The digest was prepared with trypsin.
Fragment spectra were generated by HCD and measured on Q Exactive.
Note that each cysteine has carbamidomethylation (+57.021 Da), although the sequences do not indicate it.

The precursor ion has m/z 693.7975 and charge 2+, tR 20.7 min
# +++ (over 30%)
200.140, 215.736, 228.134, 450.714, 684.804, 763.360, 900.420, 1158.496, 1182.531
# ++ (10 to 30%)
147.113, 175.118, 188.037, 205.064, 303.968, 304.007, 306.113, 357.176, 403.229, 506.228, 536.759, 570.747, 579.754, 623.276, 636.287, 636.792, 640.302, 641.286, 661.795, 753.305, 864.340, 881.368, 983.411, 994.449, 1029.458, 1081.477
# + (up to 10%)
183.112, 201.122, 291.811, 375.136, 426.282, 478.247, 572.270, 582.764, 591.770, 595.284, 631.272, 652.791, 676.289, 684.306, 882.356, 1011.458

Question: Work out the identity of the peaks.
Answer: y1 (147.113); y4 (478.247); y6 (753.305); y7 (881.368); y8 (994.449); y9 (1081.477); y10 (1182.531); y10++ (591.770); b2 (205.064); b3 (306.113); b5 (506.228); y7-NH3 (864.340); y10-H2O++ (582.764); b4-H2O (375.136); parent-CH4SO++ (661.795)

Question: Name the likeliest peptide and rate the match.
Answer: GM(ox)TSLQCDTTEK
Estimated confidence: very high

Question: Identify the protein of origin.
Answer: DCN1-like protein (DCUN1D4, A0AAA9RU93), residues 178 to 189.

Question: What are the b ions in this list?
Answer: b2, b3 and b5.